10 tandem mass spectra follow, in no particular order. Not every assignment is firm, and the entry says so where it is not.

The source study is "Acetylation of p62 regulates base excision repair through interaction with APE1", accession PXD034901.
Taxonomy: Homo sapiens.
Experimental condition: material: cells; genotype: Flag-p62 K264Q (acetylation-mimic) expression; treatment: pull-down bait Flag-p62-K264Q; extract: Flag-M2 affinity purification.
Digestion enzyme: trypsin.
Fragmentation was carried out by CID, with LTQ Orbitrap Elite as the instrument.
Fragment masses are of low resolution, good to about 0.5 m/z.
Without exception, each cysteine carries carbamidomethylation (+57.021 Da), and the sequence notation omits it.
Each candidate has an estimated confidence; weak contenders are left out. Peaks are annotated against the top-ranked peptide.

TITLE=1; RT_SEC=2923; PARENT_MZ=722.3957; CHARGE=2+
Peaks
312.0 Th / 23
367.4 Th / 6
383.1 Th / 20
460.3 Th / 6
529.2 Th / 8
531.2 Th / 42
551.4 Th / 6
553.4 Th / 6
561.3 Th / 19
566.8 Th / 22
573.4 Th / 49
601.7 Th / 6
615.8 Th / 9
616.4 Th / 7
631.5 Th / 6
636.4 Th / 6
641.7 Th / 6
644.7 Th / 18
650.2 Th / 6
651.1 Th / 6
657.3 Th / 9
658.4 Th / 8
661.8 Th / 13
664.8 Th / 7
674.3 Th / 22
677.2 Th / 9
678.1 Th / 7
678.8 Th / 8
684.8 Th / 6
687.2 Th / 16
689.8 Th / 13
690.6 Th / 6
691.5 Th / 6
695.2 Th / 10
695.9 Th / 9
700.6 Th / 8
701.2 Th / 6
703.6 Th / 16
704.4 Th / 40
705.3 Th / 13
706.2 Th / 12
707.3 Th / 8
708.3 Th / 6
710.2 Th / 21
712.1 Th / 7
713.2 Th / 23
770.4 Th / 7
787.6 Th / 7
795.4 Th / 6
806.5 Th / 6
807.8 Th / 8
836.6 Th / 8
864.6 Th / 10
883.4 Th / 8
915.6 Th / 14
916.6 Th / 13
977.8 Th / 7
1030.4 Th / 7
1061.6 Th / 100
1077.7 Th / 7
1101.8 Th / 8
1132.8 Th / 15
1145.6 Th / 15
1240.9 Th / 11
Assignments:
367.4 y3
836.6 y7
1061.6 y9
531.2 y9++
1132.8 y10
566.8 y10++
312.0 b3
383.1 b4
1077.7 b10
1240.9 b11
704.4 b7-NH3
705.3 b7-NH3 iso1
First choice: (fo)-LGLAPQIQDLYGK
Conf.: speculative
Could also be: none close
Precursor neutral mass: 1442.777 Da

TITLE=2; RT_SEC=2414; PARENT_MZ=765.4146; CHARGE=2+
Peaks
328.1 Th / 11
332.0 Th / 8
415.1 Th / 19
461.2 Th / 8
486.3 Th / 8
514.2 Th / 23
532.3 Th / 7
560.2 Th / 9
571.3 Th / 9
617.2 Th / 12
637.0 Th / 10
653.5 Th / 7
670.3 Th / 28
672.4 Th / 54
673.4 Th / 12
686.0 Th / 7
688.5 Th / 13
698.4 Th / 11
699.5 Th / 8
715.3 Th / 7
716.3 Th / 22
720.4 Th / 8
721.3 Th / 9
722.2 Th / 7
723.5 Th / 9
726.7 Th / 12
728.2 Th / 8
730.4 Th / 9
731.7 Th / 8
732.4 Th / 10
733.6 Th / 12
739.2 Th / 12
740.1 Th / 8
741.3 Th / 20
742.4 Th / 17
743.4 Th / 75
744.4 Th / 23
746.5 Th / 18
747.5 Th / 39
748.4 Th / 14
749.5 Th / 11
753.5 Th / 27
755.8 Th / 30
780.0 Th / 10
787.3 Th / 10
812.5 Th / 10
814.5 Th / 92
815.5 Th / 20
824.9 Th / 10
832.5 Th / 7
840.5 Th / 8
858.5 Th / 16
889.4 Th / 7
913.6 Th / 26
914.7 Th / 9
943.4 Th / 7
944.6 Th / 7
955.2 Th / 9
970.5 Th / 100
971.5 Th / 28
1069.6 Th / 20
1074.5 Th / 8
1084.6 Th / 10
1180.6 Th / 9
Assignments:
672.4 y6
743.4 y7
814.5 y8
913.6 y9
970.5 y10
1069.6 y11
332.0 b3
461.2 b4
560.2 b5
617.2 b6
716.3 b7
787.3 b8
858.5 b9
1180.6 y12-H2O
698.4 b7-H2O
840.5 b9-H2O
532.3 a5
744.4 y7 iso1
815.5 y8 iso1
914.7 y9 iso1
971.5 y10 iso1
First choice: SPFT(fo)VGVAAPLDLSK
Conf.: fair
Could also be: (fo)-SPFTVGVAAPLDLSK (speculative)
The doubt is over which residue is modified.
Precursor neutral mass: 1528.815 Da

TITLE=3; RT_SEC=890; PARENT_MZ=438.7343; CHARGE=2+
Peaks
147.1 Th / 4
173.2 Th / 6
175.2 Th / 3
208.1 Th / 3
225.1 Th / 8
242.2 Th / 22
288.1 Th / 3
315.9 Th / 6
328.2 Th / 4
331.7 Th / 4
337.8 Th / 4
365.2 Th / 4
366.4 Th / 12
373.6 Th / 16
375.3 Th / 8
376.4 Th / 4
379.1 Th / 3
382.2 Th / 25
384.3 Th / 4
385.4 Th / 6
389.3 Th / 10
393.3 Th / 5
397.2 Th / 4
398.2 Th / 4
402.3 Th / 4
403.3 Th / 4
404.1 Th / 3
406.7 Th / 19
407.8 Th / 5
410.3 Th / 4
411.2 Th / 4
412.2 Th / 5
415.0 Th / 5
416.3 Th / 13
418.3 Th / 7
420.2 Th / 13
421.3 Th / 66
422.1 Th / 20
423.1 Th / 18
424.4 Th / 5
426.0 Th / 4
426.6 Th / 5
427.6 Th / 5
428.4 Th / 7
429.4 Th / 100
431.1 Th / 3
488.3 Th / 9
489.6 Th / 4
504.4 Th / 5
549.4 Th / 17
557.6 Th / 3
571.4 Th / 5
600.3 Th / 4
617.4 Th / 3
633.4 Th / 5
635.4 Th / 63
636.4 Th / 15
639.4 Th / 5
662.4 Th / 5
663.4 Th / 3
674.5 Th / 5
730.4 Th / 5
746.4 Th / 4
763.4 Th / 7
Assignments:
147.1 y1
373.6 y3
488.3 y4
635.4 y5
242.2 b2
389.3 b3
730.4 b6
225.1 b2-NH3
600.3 b5-NH3
429.4 parent-H2O++
636.4 y5 iso1
First choice: (fo)-GRM(ox)DLLK
Conf.: tentative
Could also be: none close
Precursor neutral mass: 875.454 Da

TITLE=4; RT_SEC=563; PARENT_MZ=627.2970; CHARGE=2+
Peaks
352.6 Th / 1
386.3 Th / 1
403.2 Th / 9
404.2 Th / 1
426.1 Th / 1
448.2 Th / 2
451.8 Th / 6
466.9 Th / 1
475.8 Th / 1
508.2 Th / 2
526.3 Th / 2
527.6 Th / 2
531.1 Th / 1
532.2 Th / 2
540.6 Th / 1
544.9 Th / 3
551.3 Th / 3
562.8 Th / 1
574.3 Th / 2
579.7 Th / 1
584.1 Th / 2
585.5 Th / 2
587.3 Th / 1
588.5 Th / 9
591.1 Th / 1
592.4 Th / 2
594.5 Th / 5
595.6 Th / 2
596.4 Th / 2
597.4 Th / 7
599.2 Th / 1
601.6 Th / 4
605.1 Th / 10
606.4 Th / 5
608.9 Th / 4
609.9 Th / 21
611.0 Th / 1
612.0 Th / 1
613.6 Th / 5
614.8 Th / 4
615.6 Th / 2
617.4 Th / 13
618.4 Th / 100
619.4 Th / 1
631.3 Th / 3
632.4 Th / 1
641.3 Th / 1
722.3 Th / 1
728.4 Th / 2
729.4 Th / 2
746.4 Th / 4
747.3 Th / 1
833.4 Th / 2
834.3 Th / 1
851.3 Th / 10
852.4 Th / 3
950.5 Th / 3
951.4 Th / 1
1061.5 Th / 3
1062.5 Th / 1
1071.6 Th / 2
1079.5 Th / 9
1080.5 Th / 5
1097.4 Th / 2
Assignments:
403.2 y3
532.2 y4
631.3 y5
746.4 y6
451.8 y7++
544.9 y9++
851.3 b7
950.5 b8
1079.5 b9
728.4 y6-H2O
605.1 b5-H2O
1061.5 b9-H2O
618.4 parent-H2O++
404.2 y3 iso1
632.4 y5 iso1
747.3 y6 iso1
852.4 b7 iso1
951.4 b8 iso1
1080.5 b9 iso1
First choice: (fo)-HGERDVEVER
Conf.: good
Could also be: none close
Backbone bonds with an ion: 8 of 9
Precursor neutral mass: 1252.579 Da

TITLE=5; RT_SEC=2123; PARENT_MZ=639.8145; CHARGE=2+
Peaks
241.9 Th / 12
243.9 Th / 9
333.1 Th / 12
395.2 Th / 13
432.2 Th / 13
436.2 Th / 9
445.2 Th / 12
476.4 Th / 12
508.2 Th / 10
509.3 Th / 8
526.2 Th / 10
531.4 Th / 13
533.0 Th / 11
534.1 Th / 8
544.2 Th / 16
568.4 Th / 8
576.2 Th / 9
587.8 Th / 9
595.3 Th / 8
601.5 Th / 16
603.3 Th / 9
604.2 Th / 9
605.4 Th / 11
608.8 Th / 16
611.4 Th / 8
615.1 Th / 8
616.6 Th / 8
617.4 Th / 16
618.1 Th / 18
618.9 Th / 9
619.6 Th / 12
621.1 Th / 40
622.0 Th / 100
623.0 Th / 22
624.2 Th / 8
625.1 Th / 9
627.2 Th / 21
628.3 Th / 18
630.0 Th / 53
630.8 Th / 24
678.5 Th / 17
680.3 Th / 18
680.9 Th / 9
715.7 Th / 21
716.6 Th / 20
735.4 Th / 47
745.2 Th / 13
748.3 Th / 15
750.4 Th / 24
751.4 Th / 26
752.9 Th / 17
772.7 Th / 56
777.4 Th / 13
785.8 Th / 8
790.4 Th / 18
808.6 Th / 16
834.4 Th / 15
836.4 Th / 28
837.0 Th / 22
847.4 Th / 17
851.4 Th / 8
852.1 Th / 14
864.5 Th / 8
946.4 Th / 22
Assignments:
333.1 y3
432.2 y4
531.4 y5
678.5 y6
735.4 y7
834.4 y8
445.2 b4
544.2 b5
748.3 b7
847.4 b8
946.4 b9
526.2 b5-H2O
First choice: (fo)-TGEEVGFVVDAK
Conf.: good
Could also be: none close
Backbone bonds with an ion: 6 of 11
Precursor neutral mass: 1277.614 Da

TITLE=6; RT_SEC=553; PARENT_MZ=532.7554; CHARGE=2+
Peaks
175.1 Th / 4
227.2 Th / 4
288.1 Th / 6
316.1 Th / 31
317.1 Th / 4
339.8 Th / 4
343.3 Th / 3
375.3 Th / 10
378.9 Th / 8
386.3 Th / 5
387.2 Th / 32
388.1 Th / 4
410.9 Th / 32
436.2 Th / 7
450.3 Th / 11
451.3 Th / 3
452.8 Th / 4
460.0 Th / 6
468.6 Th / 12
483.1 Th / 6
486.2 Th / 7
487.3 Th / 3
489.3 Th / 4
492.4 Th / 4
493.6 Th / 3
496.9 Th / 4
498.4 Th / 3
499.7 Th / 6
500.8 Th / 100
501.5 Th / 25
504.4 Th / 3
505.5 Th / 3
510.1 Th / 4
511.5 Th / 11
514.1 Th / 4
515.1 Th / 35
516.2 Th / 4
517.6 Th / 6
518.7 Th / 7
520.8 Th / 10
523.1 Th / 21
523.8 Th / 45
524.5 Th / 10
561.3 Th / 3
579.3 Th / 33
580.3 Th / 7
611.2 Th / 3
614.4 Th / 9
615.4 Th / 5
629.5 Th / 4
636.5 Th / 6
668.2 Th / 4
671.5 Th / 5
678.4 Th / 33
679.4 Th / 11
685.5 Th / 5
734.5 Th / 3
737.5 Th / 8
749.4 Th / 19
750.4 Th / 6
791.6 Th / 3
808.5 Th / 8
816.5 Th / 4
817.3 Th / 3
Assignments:
175.1 y1
450.3 y3
579.3 y4
678.4 y5
749.4 y6
375.3 y6++
410.9 y7++
468.6 y8++
316.1 b3
387.2 b4
486.2 b5
561.3 y4-H2O
288.1 a3
523.8 parent-H2O++
388.1 b4 iso1
451.3 y3 iso1
487.3 b5 iso1
580.3 y4 iso1
679.4 y5 iso1
750.4 y6 iso1
First choice: (fo)-TDAAVEM(ox)KR
Conf.: good
Could also be: none close
Backbone bonds with an ion: 7 of 8
Precursor neutral mass: 1063.496 Da

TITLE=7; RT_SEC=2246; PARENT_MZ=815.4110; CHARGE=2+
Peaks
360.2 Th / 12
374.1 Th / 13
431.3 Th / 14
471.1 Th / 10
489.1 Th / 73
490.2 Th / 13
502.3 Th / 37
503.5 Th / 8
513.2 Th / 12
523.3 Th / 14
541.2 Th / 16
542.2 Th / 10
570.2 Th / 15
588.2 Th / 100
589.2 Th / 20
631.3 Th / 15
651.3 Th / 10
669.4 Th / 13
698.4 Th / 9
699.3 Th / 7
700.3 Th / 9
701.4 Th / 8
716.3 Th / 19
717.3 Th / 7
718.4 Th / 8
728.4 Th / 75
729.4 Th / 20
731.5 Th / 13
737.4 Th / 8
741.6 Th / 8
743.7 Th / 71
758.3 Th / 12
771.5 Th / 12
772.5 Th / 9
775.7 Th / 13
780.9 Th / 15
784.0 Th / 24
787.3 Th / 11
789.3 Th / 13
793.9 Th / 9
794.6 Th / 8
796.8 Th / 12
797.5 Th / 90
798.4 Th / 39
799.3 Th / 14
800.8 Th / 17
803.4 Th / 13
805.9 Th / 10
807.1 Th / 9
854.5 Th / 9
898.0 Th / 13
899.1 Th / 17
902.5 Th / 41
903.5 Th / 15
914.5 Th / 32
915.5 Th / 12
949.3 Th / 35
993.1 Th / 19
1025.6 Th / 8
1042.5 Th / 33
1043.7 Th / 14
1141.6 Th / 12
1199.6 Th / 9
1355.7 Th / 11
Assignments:
374.1 y3
431.3 y4
502.3 y5
631.3 y6
728.4 y7
914.5 y9
1042.5 y10
1141.6 y11
360.2 b3
489.1 b4
588.2 b5
716.3 b6
902.5 b8
1199.6 b11
1355.7 b13
1025.6 y10-NH3
471.1 b4-H2O
570.2 b5-H2O
698.4 b6-H2O
490.2 b4 iso1
503.5 y5 iso1
589.2 b5 iso1
717.3 b6 iso1
729.4 y7 iso1
903.5 b8 iso1
915.5 y9 iso1
1043.7 y10 iso1
First choice: (fo)-SPFEVQVSPEAGVQK
Conf.: good
Could also be: none close
Backbone bonds with an ion: 10 of 14
Precursor neutral mass: 1628.807 Da

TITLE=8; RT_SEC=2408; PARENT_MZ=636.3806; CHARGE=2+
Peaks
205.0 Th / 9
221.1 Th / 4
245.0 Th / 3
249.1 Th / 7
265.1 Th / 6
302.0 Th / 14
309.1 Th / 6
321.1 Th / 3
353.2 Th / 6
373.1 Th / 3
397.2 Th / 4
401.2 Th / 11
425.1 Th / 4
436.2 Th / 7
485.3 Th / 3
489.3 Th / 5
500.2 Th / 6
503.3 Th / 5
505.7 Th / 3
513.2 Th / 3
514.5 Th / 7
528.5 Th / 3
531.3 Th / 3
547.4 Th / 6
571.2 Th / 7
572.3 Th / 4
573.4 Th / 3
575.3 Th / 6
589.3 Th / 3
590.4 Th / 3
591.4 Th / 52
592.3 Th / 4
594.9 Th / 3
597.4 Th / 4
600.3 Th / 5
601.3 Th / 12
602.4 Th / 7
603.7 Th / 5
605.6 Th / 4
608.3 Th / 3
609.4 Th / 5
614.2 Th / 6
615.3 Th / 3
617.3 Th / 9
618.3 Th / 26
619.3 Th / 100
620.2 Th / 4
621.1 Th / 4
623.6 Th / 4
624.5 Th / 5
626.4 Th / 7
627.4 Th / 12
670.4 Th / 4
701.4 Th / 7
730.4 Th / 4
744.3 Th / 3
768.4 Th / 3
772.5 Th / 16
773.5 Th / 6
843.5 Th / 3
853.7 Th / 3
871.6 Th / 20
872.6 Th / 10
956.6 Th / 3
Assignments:
489.3 y4
602.4 y5
701.4 y6
772.5 y7
871.6 y8
245.0 b2
302.0 b3
401.2 b4
500.2 b5
571.2 b6
670.4 b7
373.1 a4
627.4 parent-H2O++
773.5 y7 iso1
872.6 y8 iso1
First choice: (fo)-SEGVVAVLLTKK
Conf.: good
Could also be: none close
Backbone bonds with an ion: 7 of 11
Precursor neutral mass: 1270.747 Da

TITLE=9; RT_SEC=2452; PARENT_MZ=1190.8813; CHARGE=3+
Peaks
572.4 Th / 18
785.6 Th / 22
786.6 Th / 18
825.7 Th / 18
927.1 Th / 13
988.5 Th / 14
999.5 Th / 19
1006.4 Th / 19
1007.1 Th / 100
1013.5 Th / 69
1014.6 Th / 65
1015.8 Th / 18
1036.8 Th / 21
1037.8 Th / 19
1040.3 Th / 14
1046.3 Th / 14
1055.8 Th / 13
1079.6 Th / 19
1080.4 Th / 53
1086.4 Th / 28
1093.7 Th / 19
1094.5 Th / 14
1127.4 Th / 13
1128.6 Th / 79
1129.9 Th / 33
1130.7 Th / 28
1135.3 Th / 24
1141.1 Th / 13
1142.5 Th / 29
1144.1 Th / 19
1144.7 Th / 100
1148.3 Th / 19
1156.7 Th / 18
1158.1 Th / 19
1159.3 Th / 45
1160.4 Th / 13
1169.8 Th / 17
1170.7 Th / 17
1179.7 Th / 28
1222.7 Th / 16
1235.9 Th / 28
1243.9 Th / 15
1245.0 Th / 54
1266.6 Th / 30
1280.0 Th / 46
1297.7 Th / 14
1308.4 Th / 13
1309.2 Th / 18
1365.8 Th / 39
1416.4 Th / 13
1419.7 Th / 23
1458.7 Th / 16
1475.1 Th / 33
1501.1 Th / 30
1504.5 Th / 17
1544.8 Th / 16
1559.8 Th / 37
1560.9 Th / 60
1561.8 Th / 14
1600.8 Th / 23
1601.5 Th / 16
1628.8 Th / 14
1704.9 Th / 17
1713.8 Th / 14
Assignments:
572.4 y6
1013.5 y10
1128.6 y11
785.6 y16++
1006.4 y20++
1080.4 y21++
1144.1 y22++
1308.4 y25++
1559.8 b14
1280.0 b24++
1135.3 y22-H2O++
1266.6 b12-H2O
1156.7 b22-H2O++
1628.8 a15
First choice: (fo)-EVDPSTGELQSLQM(ox)PESEGPSSLDPSQEGPTGLK
Conf.: speculative
Could also be: EVDPS(fo)TGELQSLQM(ox)PESEGPSSLDPSQEGPTGLK (speculative); EVDPST(fo)GELQSLQM(ox)PESEGPSSLDPSQEGPTGLK (speculative)
The doubt is over which residue is modified.
Precursor neutral mass: 3569.622 Da

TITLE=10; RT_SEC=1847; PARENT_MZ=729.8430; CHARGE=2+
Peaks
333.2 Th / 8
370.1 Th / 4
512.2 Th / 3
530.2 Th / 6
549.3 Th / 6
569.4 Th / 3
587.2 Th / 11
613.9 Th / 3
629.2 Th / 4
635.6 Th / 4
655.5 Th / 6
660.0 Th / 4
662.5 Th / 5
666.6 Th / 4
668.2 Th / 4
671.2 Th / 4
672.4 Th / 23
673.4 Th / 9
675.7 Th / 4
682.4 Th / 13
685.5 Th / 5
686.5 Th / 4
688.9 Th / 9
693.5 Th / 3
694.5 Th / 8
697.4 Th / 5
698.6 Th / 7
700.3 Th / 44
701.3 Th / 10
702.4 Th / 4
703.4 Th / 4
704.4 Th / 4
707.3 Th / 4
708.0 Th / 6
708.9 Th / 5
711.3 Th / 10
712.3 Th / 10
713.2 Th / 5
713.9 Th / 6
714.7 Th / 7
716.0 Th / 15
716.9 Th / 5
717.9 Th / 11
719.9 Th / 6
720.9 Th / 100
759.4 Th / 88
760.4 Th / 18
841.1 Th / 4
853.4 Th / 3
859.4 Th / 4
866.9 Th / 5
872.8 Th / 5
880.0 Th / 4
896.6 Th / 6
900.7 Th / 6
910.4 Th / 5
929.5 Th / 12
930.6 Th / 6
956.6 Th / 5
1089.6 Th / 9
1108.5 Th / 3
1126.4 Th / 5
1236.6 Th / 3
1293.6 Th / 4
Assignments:
333.2 y3
549.3 y5
662.5 y6
759.4 y7
929.5 y9
1089.6 y10
1236.6 y11
1293.6 y12
370.1 b3
530.2 b4
587.2 b5
700.3 b6
910.4 b8
512.2 b4-H2O
682.4 b6-H2O
1108.5 b10-H2O
672.4 a6
720.9 parent-H2O++
701.3 b6 iso1
760.4 y7 iso1
930.6 y9 iso1
First choice: (fo)-HGFCGIPITDTGR
Conf.: good
Could also be: none close
Backbone bonds with an ion: 9 of 12
Precursor neutral mass: 1457.671 Da